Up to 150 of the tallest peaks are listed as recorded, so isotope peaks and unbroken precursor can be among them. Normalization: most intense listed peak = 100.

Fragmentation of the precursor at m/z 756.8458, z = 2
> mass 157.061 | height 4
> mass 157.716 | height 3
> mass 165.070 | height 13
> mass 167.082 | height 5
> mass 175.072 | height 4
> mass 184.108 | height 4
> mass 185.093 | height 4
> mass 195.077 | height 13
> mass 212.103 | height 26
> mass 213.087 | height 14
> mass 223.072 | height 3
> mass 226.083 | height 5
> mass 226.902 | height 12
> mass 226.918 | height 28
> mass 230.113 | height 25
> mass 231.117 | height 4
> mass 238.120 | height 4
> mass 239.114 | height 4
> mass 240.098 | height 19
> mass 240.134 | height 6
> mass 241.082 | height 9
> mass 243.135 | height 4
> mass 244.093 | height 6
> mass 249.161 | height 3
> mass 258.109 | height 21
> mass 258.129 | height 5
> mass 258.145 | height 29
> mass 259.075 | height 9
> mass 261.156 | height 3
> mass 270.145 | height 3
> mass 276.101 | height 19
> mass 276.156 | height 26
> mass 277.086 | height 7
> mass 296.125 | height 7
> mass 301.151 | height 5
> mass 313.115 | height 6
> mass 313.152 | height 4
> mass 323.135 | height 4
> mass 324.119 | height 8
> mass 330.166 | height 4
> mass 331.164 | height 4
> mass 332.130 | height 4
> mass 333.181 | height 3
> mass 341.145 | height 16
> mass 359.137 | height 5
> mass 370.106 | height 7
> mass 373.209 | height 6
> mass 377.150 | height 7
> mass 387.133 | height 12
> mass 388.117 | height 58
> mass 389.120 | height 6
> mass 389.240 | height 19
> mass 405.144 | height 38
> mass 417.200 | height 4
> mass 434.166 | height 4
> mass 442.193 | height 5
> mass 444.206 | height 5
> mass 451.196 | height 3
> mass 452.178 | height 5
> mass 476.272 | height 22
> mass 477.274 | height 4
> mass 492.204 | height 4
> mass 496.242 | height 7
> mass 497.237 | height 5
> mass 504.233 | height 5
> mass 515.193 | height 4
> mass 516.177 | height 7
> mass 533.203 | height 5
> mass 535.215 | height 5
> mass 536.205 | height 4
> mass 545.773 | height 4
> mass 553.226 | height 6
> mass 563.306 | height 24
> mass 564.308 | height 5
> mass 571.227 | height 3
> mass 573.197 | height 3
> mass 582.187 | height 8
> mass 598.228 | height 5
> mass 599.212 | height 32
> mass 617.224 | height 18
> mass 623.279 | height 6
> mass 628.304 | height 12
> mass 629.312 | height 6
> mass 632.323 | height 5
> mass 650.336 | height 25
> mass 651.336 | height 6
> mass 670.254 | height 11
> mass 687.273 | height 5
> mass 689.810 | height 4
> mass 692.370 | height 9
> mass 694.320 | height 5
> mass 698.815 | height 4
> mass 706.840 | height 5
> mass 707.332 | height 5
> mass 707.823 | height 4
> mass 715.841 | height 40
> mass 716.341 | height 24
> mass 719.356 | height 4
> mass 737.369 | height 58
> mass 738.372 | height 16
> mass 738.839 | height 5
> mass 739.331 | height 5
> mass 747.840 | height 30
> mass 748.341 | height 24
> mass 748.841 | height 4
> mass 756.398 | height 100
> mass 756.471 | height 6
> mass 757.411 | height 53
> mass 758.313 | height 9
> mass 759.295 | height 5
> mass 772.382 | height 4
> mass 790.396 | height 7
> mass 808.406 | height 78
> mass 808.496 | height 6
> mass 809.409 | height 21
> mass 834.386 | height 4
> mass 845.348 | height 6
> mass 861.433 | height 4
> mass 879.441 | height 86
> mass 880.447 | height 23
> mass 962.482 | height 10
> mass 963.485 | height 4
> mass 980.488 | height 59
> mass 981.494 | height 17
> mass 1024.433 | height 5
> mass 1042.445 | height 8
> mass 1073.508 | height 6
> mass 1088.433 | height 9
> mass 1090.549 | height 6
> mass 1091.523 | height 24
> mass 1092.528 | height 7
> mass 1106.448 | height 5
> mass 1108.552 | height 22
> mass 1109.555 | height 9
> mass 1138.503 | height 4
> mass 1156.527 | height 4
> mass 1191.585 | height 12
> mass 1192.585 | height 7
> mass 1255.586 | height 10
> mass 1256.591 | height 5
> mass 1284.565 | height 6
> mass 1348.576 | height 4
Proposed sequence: QEM[+15.9949]QTAASSSSLEK - very high
Formula: C59H101N17O27S; Calculated monoisotopic mass: 1511.6774 Da; Matched intensity: 60%; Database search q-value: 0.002
Ion assignments: 157.061 (internal-SS-H2O) | 175.072 (internal-SS) | 230.113 (a(2)+) | 231.117 (a(2)+ iso1) | 240.098 (b(2)-H2O+) | 241.082 (b(2)-NH3+) | 243.135 (internal-LE) | 258.109 (b(2)+) | 258.145 (y(2)-H2O+) | 259.075 (internal-EM[+15.9949]-H2O) | 276.101 (internal-M[+15.9949]Q) | 276.156 (y(2)+) | 277.086 (internal-EM[+15.9949]) | 301.151 (internal-QTA) | 330.166 (internal-SLE) | 331.164 (internal-TAAS) | 341.145 (b(3)-CH4SO+) | 377.150 (a(3)+) | 387.133 (b(3)-H2O+) | 388.117 (b(3)-NH3+) | 389.120 (b(3)-NH3+ iso1) | 389.240 (y(3)+) | 405.144 (b(3)+) | 417.200 (internal-SSLE) | 476.272 (y(4)+) | 477.274 (y(4)+ iso1) | 515.193 (b(4)-H2O+) | 516.177 (b(4)-NH3+) | 533.203 (b(4)+) | 545.773 (y(11)-H2O++) | 563.306 (y(5)+) | 564.308 (y(5)+ iso1) | 617.224 (b(5)-NH3+) | 632.323 (y(6)-H2O+) | 650.336 (y(6)+) | 651.336 (y(6)+ iso1) | 687.273 (b(6)-H2O+) | 719.356 (y(7)-H2O+) | 737.369 (y(7)+) | 738.372 (y(7)+ iso1) | 747.840 (prec-H2O++) | 748.341 (prec-H2O++ iso1) | 748.841 (prec-H2O++ iso2) | 759.295 (b(7)-NH3+) | 790.396 (y(8)-H2O+) | 808.406 (y(8)+) | 809.409 (y(8)+ iso1) | 845.348 (b(8)-H2O+) | 861.433 (y(9)-H2O+) | 879.441 (y(9)+) | 880.447 (y(9)+ iso1) | 962.482 (y(10)-H2O+) | 963.485 (y(10)-H2O+ iso1) | 980.488 (y(10)+) | 981.494 (y(10)+ iso1) | 1090.549 (y(11)-H2O+) | 1091.523 (y(11)-NH3+) | 1092.528 (y(11)-NH3+ iso1) | 1106.448 (b(11)-H2O+) | 1108.552 (y(11)+) | 1109.555 (y(11)+ iso1) | 1191.585 (y(12)-CH4SO+) | 1192.585 (y(12)-CH4SO+ iso1) | 1255.586 (y(12)+) | 1256.591 (y(12)+ iso1) | 1348.576 (b(13)-H2O+)

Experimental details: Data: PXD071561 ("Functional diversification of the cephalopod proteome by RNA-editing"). The sample was taken from Doryteuthis pealeii. The protease used was trypsin. Fragmentation was carried out by HCD, with Orbitrap Exploris 480 as the instrument.